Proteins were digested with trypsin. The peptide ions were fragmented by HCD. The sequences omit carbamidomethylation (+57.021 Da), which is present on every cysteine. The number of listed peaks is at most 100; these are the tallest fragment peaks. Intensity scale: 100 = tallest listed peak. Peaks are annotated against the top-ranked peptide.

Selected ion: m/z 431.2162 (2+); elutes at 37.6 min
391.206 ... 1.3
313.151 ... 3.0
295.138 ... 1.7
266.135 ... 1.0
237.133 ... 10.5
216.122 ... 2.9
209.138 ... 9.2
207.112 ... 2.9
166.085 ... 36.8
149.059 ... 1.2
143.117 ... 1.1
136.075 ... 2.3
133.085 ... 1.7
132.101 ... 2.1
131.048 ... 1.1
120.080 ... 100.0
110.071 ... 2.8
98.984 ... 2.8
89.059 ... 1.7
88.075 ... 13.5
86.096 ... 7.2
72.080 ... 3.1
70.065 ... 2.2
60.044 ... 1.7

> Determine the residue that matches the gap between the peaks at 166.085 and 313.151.
gap=147.066; residue=phenylalanine (F); residue mass=147.068

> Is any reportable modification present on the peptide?
No, none.

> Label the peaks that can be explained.
immonium S at 60.044; immonium P at 70.065; immonium V at 72.080; immonium H at 110.071; immonium F at 120.080; y1 at 166.085; a2 at 209.138; b2 at 237.133; b6-H2O^2 at 266.135; y2 at 313.151; b4 at 391.206

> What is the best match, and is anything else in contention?
HVPGASFF (95%)